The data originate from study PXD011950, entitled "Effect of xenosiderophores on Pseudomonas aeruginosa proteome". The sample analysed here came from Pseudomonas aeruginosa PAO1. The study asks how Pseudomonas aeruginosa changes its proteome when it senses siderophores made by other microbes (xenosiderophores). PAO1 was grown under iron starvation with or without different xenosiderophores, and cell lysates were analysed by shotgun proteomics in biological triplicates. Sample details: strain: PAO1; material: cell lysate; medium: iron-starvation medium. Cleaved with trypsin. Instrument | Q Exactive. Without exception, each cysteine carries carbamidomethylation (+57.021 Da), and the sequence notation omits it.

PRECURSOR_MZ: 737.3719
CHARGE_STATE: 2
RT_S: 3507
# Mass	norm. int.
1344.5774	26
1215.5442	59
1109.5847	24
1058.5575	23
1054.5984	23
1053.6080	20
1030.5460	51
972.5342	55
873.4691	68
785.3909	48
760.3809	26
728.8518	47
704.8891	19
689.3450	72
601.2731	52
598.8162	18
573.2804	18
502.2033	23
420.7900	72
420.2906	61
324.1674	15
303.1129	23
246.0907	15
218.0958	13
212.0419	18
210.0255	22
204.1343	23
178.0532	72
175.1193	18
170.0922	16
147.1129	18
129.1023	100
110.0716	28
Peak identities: 110.0716 (Imm-H) | 129.1023 (y1-H2O) | 147.1129 (y1) | 204.1343 (y2) | 324.1674 (int. SHV) | 502.2033 (b4) | 573.2804 (a5) | 598.8162 (y12++) | 601.2731 (b5) | 689.3450 (y7) | 728.8518 (precursor-NH3++) | 760.3809 (y8) | 785.3909 (b7) | 873.4691 (y9) | 972.5342 (y10) | 1109.5847 (y11)
Interpretation: NYSHVLAPATTN[+0.9840]GK (confidence 80%)